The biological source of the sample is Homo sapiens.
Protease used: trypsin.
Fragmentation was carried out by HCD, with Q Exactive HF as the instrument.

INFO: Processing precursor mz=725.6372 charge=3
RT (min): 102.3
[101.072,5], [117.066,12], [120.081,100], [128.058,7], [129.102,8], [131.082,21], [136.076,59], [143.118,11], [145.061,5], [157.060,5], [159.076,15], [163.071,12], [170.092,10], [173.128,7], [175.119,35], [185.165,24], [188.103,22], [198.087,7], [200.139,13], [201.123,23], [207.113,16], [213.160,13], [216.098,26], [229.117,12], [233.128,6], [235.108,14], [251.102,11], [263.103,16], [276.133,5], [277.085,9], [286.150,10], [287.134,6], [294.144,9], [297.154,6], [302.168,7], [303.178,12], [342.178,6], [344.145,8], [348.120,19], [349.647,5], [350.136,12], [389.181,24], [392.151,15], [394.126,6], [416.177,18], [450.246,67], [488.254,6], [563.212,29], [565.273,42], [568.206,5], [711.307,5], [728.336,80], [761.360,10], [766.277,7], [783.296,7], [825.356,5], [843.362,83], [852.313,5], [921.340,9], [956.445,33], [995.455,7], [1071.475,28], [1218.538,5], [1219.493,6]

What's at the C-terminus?
Arginine, R.

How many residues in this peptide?
The peptide is 18 residues long.

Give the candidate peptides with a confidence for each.
[Carbamidomethyl]-SAAEM[Oxidation]YGSSFDLDYDFQR
Reliability: highly likely

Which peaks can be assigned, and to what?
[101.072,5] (imm. Q), [117.066,12] (a1), [120.081,100] (imm. F), [128.058,7] (?), [129.102,8] (?), [131.082,21] (?), [136.076,59] (imm. Y), [143.118,11] (?), [145.061,5] (b1), [157.060,5] (?), [159.076,15] (?), [163.071,12] (?), [170.092,10] (?), [173.128,7] (?), [175.119,35] (y1), [185.165,24] (?), [188.103,22] (a2), [198.087,7] (b2-18), [200.139,13] (?), [201.123,23] (int(DL-28)), [207.113,16] (int(SF-28)), [213.160,13] (?), [216.098,26] (b2), [229.117,12] (int(DL)), [233.128,6] (?), [235.108,14] (int(SF)), [251.102,11] (?), [263.103,16] (int(FD)), [276.133,5] (int(FQ)), [277.085,9] (int(EM[Oxidation])), [286.150,10] (y2-17), [287.134,6] (b3), [294.144,9] (?), [297.154,6] (?), [302.168,7] (?), [303.178,12] (y2), [342.178,6] (?), [344.145,8] (int(DLD)), [348.120,19] (int(AEM[Oxidation])), [349.647,5] (?), [350.136,12] (int(SFD)), [389.181,24] (?), [392.151,15] (?), [394.126,6] (int(DYD)), [416.177,18] (b4), [450.246,67] (y3), [488.254,6] (?), [563.212,29] (b5), [565.273,42] (y4), [568.206,5] (?), [711.307,5] (y5-17), [728.336,80] (y5), [761.360,10] (?), [766.277,7] (?), [783.296,7] (b7), [825.356,5] (y6-18), [843.362,83] (y6), [852.313,5] (b8-18), [921.340,9] (?), [956.445,33] (y7), [995.455,7] (?), [1071.475,28] (y8), [1218.538,5] (y9), [1219.493,6] (?)

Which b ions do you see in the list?
b1, b2, b3, b4, b5 and b7.